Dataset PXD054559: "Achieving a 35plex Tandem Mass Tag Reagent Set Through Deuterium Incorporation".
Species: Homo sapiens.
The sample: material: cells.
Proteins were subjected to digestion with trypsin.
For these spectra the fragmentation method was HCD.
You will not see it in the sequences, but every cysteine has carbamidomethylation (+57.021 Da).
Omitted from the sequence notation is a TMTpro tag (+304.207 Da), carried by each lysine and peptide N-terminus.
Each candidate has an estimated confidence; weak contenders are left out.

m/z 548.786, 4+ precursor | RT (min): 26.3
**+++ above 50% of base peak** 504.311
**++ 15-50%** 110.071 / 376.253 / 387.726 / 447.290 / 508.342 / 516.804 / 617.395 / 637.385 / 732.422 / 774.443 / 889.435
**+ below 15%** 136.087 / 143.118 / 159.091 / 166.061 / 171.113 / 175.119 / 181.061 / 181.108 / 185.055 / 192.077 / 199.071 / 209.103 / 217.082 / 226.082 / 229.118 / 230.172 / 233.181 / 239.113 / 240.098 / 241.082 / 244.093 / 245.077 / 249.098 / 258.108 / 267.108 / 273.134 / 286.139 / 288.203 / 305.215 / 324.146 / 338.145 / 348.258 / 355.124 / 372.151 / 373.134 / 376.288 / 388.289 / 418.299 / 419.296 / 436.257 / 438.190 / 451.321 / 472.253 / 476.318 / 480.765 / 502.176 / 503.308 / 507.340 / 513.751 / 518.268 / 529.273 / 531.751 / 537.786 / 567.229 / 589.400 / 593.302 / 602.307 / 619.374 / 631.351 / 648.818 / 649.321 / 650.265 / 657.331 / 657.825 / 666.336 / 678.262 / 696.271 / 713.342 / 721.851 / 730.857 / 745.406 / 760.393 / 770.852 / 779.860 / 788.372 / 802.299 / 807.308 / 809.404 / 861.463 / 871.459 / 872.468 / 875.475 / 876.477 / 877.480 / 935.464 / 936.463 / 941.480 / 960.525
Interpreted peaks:
* 451.321 = y1 +K
* 508.342 = y2 +G
* 637.385 = y3 +E
* 774.443 = y4 +H
* 387.726 = y4²⁺
* 960.525 = y5 +W
* 480.765 = y5²⁺
* 537.786 = y6²⁺ +N
* 602.307 = y7²⁺ +E
* 666.336 = y8²⁺ +Q
* 730.857 = y9²⁺ +E
* 788.372 = y10²⁺ +D
* 376.253 = b1 +A
* 447.290 = b2 +A
* 504.311 = b3 +G
* 617.395 = b4 +I
* 732.422 = b5 +D
* 861.463 = b6 +E
* 619.374 = y3-H2O
* 472.253 = y5-NH3²⁺
* 529.273 = y6-NH3²⁺
* 593.302 = y7-H2O²⁺
* 657.331 = y8-H2O²⁺
* 657.825 = y8-NH3²⁺
* 721.851 = y9-H2O²⁺
* 779.860 = y10-NH3²⁺
* 348.258 = a1
* 419.296 = a2
* 476.318 = a3
* 589.400 = a4
* 143.118 = internal GI-CO
* 171.113 = internal GI
* 217.082 = internal DE-CO
* 226.082 = internal EN-H2O
* 229.118 = internal ID
* 239.113 = internal HE-CO
* 240.098 = internal EQ-H2O
* 244.093 = internal EN
* 245.077 = internal DE
* 249.098 = internal HE-H2O
* 258.108 = internal EQ
* 267.108 = internal HE
* 286.139 = internal GID
* 324.146 = internal WH
* 355.124 = internal DEQ-H2O
* 372.151 = internal QEN
* 373.134 = internal DEQ
* 438.190 = internal NWH
* 502.176 = internal DEQE
* 567.229 = internal ENWH
* 110.071 = imm. H
* 159.091 = imm. W
* 305.215 = intact tag
Proposed sequence: AAGIDEQENWHEGK (prob. 99%)
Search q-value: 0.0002 | Taxon: Homo sapiens | Precursor neutral mass: 2191.115 Da | Order taken from the database: none